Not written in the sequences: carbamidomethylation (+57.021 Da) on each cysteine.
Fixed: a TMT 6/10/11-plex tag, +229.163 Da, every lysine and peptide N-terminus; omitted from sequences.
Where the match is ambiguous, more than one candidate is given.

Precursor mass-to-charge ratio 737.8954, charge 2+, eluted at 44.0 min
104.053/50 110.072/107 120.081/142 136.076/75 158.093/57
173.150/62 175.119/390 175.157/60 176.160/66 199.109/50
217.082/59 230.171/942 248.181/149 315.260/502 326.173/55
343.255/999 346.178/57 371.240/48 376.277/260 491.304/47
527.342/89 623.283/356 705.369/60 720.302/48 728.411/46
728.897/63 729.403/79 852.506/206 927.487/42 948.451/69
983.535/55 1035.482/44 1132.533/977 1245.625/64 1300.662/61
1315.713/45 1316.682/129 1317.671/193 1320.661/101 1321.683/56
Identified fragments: 175.119 is y1 +R, 623.283 is y5, 948.451 is y8 +PLD, 1035.482 is y9 +S, 1132.533 is y10 +P, 343.255 is b1 +L, 527.342 is b3 +PS, 852.506 is b6 +PLD, 1300.662 is b10, 158.093 is y1-NH3, 720.302 is y6-H2O, 315.260 is a1, 217.082 is internal-SE, 326.173 is internal-PLD, 104.053 is immonium M, 230.171 is intact tag
Ranked matches:
- LPSPLDMTSER: 99%
Modifications: only the fixed ones
Mass error: +4.2 ppm
Backbone bonds with an ion: 5 of 10
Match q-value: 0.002
From protein: Elongation factor-like GTPase 1 (Efl1, A6JCK4)

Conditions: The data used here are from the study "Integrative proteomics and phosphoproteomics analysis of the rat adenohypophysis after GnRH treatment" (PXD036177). The analysed material came from Rattus norvegicus. Sample conditions: material: adenohypophysis; multiplexed conditions: negative control and GnRH (gonadorelin) treated. Proteolysis: trypsin. These are HCD spectra acquired on Q Exactive HF.